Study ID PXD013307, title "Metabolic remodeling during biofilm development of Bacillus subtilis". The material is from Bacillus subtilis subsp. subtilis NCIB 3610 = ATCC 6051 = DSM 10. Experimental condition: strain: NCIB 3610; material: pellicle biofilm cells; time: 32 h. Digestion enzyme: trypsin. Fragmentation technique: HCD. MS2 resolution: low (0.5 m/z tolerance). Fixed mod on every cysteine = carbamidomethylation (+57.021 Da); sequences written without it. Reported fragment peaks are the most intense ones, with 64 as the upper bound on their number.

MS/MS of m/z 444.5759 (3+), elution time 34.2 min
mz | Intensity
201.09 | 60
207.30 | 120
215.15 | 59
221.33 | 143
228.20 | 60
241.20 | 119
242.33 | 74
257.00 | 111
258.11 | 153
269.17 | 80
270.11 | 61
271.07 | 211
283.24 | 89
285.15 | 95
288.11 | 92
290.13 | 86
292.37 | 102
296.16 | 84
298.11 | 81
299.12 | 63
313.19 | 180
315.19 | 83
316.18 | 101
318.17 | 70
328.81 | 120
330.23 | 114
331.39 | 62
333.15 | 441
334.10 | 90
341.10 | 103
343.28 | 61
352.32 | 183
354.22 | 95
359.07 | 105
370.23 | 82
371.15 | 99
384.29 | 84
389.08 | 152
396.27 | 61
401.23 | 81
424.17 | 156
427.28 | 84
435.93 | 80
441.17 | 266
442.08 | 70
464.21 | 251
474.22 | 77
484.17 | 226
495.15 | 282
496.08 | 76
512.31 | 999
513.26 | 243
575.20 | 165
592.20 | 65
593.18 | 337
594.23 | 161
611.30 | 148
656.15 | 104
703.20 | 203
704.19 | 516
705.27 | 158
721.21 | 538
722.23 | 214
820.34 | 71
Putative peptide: KIAQAVQEMWK
Confidence: 50%
Lower-ranked matches: KLAQAVQEMWK (50%)
Observed mass: 1330.706 Da
Explained peaks for the leading candidate: 221.33 b4++ | 285.15 a3 | 296.16 b3-NH3 | 313.19 b3 | 333.15 y2 | 370.23 b7++ | 424.17 b4-NH3 | 441.17 b4 | 442.08 b4 isotope | 464.21 y3 | 512.31 b5 | 513.26 b5 isotope | 575.20 y4-H2O | 593.18 y4 | 594.23 y4 isotope | 611.30 b6 | 721.21 y5 | 722.23 y5 isotope | 820.34 y6